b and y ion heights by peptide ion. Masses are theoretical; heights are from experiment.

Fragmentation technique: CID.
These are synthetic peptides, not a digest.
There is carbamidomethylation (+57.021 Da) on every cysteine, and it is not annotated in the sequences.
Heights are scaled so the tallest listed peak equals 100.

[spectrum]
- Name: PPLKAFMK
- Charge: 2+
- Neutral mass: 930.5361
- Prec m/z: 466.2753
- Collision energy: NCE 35
ProductMz    Rel. Int.    ion
--------------------------------------
147.113      8            y1
195.113      1            b2
254.168      1            b5^2
278.153      3            y2
308.197      1            b3
312.681      3            y5^2
369.223      10           y6^2
393.223      4            b7^2
417.749      100          y7^2
425.222      2            y3
436.292      12           b4
496.259      4            y4
507.329      2            b5
624.354      9            y5
654.397      6            b6
737.438      12           y6
785.438      35           b7
834.491      46           y7

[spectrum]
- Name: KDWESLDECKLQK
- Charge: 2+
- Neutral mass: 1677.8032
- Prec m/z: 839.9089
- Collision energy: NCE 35
ProductMz    Rel. Int.    ion
--------------------------------------
244.129      2            b2
275.171      3            y2
380.187      1            b6^2
388.255      8            y3
403.215      2            y6^2
430.208      4            b3
460.729      1            y7^2
502.222      1            b8^2
516.350      5            y4
517.271      2            y8^2
559.251      9            b4
560.787      7            y9^2
582.237      1            b9^2
625.308      4            y10^2
646.283      7            b5
646.285      7            b10^2
676.381      18           y5
702.827      10           b11^2
718.348      55           y11^2
759.367      16           b6
766.856      48           b12^2
775.861      100          y12^2
805.424      45           y6
874.394      36           b7
920.451      27           y7
1003.437     12           b8
1033.535     13           y8
1120.567     42           y9
1163.467     9            b9
1249.609     10           y10
1291.562     14           b10
1404.646     14           b11
1435.689     13           y11
1532.705     5            b12
1550.716     5            y12

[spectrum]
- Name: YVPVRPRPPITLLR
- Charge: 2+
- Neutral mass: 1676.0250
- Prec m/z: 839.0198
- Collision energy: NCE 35
ProductMz    Rel. Int.    ion
--------------------------------------
263.139      1            b2
288.203      1            y2
360.192      1            b3
401.287      1            y3
405.266      1            y7^2
434.761      1            b7^2
459.260      1            b4
483.288      1            b8^2
483.316      1            y8^2
502.335      1            y4
531.814      2            b9^2
531.843      2            y9^2
588.356      3            b10^2
609.893      2            y10^2
615.361      13           b5
615.419      13           y5
638.880      3            b11^2
659.427      1            y11^2
695.422      6            b12^2
707.954      11           y12^2
712.414      1            b6
712.472      1            y6
751.964      21           b13^2
757.488      3            y13^2
809.524      100          y7
868.515      11           b7
965.568      2            b8
965.625      2            y8
1062.621     13           b9
1062.678     13           y9
1175.705     1            b10
1218.779     1            y10
1276.752     1            b11
1317.848     1            y11
1389.837     1            b12
1414.901     1            y12
1502.921     6            b13
1513.969     1            y13

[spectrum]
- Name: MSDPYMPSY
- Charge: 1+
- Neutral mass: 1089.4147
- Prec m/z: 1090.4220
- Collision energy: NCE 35
ProductMz    Rel. Int.    ion
--------------------------------------
334.107      1            b3
366.166      6            y3
431.159      1            b4
497.206      5            y4
594.223      6            b5
660.270      1            y5
725.263      100          b6
757.323      15           y6
822.316      3            b7
872.349      3            y7
909.348      6            b8
959.382      1            y8

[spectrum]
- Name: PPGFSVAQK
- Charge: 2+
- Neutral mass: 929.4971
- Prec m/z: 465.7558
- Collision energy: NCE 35
ProductMz    Rel. Int.    ion
--------------------------------------
147.113      5            y1
195.113      2            b2
223.142      1            y4^2
252.134      1            b3
275.171      2            y2
340.192      1            y6^2
346.208      3            y3
399.203      3            b4
417.229      100          y8^2
445.277      1            y4
486.235      1            b5
532.309      3            y5
585.303      8            b6
656.340      12           b7
679.377      3            y6
736.399      15           y7
784.399      18           b8
833.452      32           y8

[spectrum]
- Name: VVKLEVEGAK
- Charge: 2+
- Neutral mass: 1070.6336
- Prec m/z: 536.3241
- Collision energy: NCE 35
ProductMz    Rel. Int.    ion
--------------------------------------
199.144      4            b2
218.150      1            y2
252.145      1            y5^2
275.171      8            y3
285.186      1            b5^2
327.239      4            b3
373.208      1            y7^2
399.242      2            b7^2
404.214      6            y4
427.753      5            b8^2
437.256      100          y8^2
440.323      14           b4
463.271      4            b9^2
486.790      17           y9^2
503.282      23           y5
569.366      5            b5
632.325      28           y6
668.434      4            b6
745.409      57           y7
797.477      7            b7
854.498      2            b8
873.504      37           y8
925.535      9            b9
972.572      1            y9

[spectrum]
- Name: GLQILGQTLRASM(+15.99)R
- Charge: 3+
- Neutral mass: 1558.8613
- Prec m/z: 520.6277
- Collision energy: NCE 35
ProductMz    Rel. Int.    ion
--------------------------------------
171.113      7            b2
175.119      2            y1
205.097      1            y3^2
299.171      28           b3
318.666      6            y5^2
322.154      1            y2
375.208      13           y6^2
409.186      2            y3
412.255      36           b4
425.732      7            y7^2
480.223      13           y4
489.761      13           y8^2
518.272      1            y9^2
525.340      3            b5
540.830      7            b10^2
574.814      77           y10^2
576.348      14           b11^2
582.361      5            b6
631.356      100          y11^2
636.325      1            y5
693.382      1            b13^2
695.385      60           y12^2
710.420      3            b7
751.927      1            y13^2
811.467      4            b8
924.551      2            b9
1151.690     1            b11

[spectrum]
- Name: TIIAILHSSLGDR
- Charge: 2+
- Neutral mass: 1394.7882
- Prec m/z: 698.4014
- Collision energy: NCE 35
ProductMz    Rel. Int.    ion
--------------------------------------
215.139      11           b2
290.146      2            y2
317.661      1            y6^2
328.223      14           b3
347.167      5            y3
381.747      8            b7^2
386.191      8            y7^2
399.260      29           b4
425.263      7            b8^2
442.733      10           y8^2
460.251      8            y4
499.275      10           y9^2
512.344      25           b5
525.321      5            b10^2
534.793      20           y10^2
547.283      21           y5
591.336      85           y11^2
611.346      9            b12^2
625.428      15           b6
634.315      85           y6
647.878      8            y12^2
762.487      20           b7
771.374      100          y7
849.519      17           b8
884.458      90           y8
936.551      7            b9
997.543      29           y9
1049.635     7            b10
1068.580     24           y10
1106.657     4            b11
1181.664     13           y11
1221.684     13           b12

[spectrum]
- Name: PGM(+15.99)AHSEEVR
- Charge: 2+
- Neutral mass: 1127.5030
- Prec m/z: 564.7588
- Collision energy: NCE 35
ProductMz    Rel. Int.    ion
--------------------------------------
175.119      6            y1
274.187      21           y2
302.117      17           b3
363.647      7            b7^2
373.154      24           b4
378.685      12           y6^2
403.230      7            y3
428.169      2            b8^2
487.722      46           y8^2
510.213      33           b5
516.232      100          y9^2
597.245      8            b6
619.305      40           y5
726.288      12           b7
756.363      48           y6
827.401      34           y7
855.330      27           b8
954.399      37           b9
974.436      1            y8
1031.458     2            y9

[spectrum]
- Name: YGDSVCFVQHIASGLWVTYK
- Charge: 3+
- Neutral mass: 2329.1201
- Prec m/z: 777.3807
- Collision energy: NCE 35
ProductMz    Rel. Int.    ion
--------------------------------------
221.092      2            b2
310.176      3            y2
336.119      6            b3
405.231      7            y6^2
411.224      7            y3
423.151      5            b4
477.258      3            y8^2
510.292      9            y4
512.777      2            y9^2
522.219      10           b5
569.319      2            y10^2
597.256      9            b10^2
637.848      19           y11^2
653.798      8            b11^2
682.250      6            b6
696.372      27           y5
701.878      23           y12^2
732.832      16           b13^2
751.412      16           y13^2
761.343      14           b14^2
809.456      11           y6
817.885      10           b15^2
824.946      16           y14^2
829.319      8            b7
866.477      23           y7
904.961      100          y15^2
910.925      9            b16^2
928.387      3            b8
953.509      38           y8
954.495      38           y16^2
960.459      11           b17^2
998.011      42           y17^2
1010.983     7            b18^2
1024.546     33           y9
1055.525     49           y18^2
1056.446     6            b9
1084.036     27           y19^2
1092.515     9            b19^2
1137.630     5            y10
1193.504     6            b10
1274.689     3            y11
1306.589     1            b11
1377.626     2            b12
1501.816     1            y13

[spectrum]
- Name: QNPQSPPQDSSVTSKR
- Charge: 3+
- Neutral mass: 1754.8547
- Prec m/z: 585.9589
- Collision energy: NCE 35
ProductMz    Rel. Int.    ion
--------------------------------------
175.119      1            y1
243.109      6            b2
246.150      1            y4^2
295.685      1            y5^2
339.201      1            y6^2
340.162      1            b3
382.717      6            y7^2
390.246      1            y3
440.230      2            y8^2
468.220      1            b4
491.294      4            y4
504.259      1            y9^2
552.786      3            y10^2
555.252      1            b5
590.362      1            y5
601.312      40           y11^2
644.828      17           y12^2
677.394      2            y6
708.857      3            y13^2
749.358      1            b7
757.384      100          y14^2
764.426      2            y7
791.379      1            b15^2
814.405      1            y15^2
877.416      1            b8
879.453      2            y8
992.443      1            b9
1007.512     1            y9
1079.475     1            b10
1104.564     1            y10
1166.507     1            b11
1201.617     1            y11
1288.649     1            y12

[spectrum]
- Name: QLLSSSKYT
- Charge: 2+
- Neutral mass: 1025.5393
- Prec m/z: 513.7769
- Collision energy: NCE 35
ProductMz    Rel. Int.    ion
--------------------------------------
242.150      30           b2
283.129      32           y2
293.148      1            y5^2
336.664      1            y6^2
355.234      35           b3
372.716      1            b7^2
393.206      17           y7^2
411.224      12           y3
442.266      8            b4
449.748      2            y8^2
454.248      40           b8^2
498.256      30           y4
529.298      2            b5
585.288      55           y5
616.330      4            b6
672.320      100          y6
744.425      21           b7
785.404      69           y7
898.488      2            y8
907.488      23           b8

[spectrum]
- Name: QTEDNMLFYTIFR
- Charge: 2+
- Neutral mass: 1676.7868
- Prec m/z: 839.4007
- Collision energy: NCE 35
ProductMz    Rel. Int.    ion
--------------------------------------
322.187      19           y2
359.156      4            b3
435.271      18           y3
474.183      3            b4
480.271      1            y7^2
536.319      69           y4
588.226      4            b5
660.326      3            y10^2
699.382      100          y5
719.266      8            b6
724.848      3            y11^2
775.371      5            y12^2
832.351      3            b7
846.451      87           y6
959.535      73           y7
979.419      10           b8
1090.575     21           y8
1142.482     9            b9
1204.618     20           y9
1243.530     3            b10
1319.645     16           y10
1356.614     5            b11
1448.688     16           y11
1503.682     4            b12
1549.736     1            y12